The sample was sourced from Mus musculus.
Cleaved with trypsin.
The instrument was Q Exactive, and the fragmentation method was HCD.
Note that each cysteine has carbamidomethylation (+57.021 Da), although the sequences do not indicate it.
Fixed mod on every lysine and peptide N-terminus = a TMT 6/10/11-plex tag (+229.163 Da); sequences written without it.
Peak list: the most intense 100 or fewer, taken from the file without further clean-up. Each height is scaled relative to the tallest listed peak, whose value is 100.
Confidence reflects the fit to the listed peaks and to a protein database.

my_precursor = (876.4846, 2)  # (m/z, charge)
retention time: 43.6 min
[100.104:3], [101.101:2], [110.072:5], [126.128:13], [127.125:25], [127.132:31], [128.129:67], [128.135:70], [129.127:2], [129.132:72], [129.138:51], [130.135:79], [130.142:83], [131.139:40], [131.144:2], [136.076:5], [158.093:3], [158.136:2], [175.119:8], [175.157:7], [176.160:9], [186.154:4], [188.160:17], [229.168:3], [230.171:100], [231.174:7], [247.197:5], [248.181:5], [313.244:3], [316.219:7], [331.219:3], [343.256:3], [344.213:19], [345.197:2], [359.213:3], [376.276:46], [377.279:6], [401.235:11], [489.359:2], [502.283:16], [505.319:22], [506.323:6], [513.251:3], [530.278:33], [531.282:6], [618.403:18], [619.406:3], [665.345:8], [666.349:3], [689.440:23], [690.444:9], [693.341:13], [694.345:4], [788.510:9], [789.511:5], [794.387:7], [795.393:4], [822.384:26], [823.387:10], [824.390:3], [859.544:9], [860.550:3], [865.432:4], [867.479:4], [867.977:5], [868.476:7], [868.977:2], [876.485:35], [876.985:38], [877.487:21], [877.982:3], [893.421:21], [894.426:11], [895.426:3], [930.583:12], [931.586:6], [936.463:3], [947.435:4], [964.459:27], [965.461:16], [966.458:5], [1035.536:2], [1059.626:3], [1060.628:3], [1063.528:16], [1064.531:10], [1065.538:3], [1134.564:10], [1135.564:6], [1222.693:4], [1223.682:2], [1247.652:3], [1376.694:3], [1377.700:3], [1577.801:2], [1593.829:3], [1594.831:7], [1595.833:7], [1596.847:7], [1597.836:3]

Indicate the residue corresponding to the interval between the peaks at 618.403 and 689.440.
Peak-to-peak difference 71.037; matches alanine (A), residue mass 71.037.

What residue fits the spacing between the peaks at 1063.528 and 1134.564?
A gap of 71.036 fits alanine (A), residue mass 71.037.

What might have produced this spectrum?
NGEYEAAVALEK (prob. 99%)

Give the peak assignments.
126.128 tag reporter, 127.125 tag reporter, 127.132 tag reporter, 128.129 tag reporter, 128.135 tag reporter, 129.127 tag reporter, 129.132 tag reporter, 129.138 tag reporter, 130.135 tag reporter, 130.142 tag reporter, 131.139 tag reporter, 131.144 tag reporter, 136.076 imm(Y), 230.171 intact tag, 231.174 intact tag iso1, 316.219 a1+, 344.213 b1+, 376.276 y1+, 377.279 y1+ iso1, 401.235 b2+, 502.283 a3+, 505.319 y2+, 506.323 y2+ iso1, 513.251 b3-NH3+, 530.278 b3+, 531.282 b3+ iso1, 618.403 y3+, 619.406 y3+ iso1, 665.345 a4+, 666.349 a4+ iso1, 689.440 y4+, 690.444 y4+ iso1, 693.341 b4+, 694.345 b4+ iso1, 788.510 y5+, 789.511 y5+ iso1, 794.387 a5+, 795.393 a5+ iso1, 822.384 b5+, 823.387 b5+ iso1, 824.390 b5+ iso2, 859.544 y6+, 860.550 y6+ iso1, 865.432 a6+, 867.479 parent-H2O++, 867.977 parent-NH3++, 868.476 parent-NH3++ iso1, 868.977 parent-NH3++ iso2, 876.485 parent++, 876.985 parent++ iso1, 877.487 parent++ iso2, 877.982 parent++ iso3, 893.421 b6+, 894.426 b6+ iso1, 895.426 b6+ iso2, 930.583 y7+, 931.586 y7+ iso1, 936.463 a7+, 947.435 b7-NH3+, 964.459 b7+, 965.461 b7+ iso1, 966.458 b7+ iso2, 1035.536 a8+, 1059.626 y8+, 1060.628 y8+ iso1, 1063.528 b8+, 1064.531 b8+ iso1, 1065.538 b8+ iso2, 1134.564 b9+, 1135.564 b9+ iso1, 1222.693 y9+, 1247.652 b10+, 1376.694 b11+, 1377.700 b11+ iso1

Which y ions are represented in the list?
y1, y2, y3, y4, y5, y6, y7, y8 and y9.

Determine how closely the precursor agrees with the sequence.
Taking 876.4826 as the calculated m/z, the error equals +2.2 ppm.

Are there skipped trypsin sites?
The peptide contains none.